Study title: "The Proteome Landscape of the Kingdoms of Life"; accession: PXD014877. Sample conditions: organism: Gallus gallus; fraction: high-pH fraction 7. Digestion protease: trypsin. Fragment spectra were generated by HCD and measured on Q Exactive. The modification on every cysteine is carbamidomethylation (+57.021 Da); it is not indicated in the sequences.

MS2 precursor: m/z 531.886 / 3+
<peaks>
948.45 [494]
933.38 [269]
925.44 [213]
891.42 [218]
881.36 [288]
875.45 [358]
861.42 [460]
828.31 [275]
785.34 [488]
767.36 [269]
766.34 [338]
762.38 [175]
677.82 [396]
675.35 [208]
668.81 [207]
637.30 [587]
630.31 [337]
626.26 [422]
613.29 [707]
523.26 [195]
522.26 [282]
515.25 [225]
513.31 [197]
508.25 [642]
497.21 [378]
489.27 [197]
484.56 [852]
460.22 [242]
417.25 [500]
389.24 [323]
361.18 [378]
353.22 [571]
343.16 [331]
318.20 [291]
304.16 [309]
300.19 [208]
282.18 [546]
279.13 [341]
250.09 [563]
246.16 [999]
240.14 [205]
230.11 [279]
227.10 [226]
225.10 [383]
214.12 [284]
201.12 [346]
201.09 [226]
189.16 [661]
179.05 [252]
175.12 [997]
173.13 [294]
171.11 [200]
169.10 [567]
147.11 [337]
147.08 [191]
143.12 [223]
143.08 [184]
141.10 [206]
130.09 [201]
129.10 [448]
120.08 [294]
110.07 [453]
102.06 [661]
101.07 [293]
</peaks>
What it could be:
1. SHGSQESDEEFDAR: 0.99
Modified residues: none | Molecular formula: C63H92N20O29 | Monoisotopic mass: 1592.6339 Da | Intensity explained: 31% | Bonds covered: 10 of 13 | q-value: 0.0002 | From protein: Cytochrome c oxidase subunit 5A, mitochondrial (COX5A, A0A8V0ZU95) | Protein positions: 27-40 | Protein's organism: Gallus gallus | Residues whose order the peaks leave open: S1-H2, G3-Q5
Ions assigned: [(175.12, "y1"), (246.16, "y2"), (361.18, "y3"), (508.25, "y4"), (637.30, "y5"), (766.34, "y6"), (881.36, "y7"), (225.10, "b2"), (497.21, "b5"), (626.26, "b6"), (828.31, "b8"), (101.07, "imm(Q)"), (102.06, "imm(E)"), (110.07, "imm(H)"), (120.08, "imm(F)")]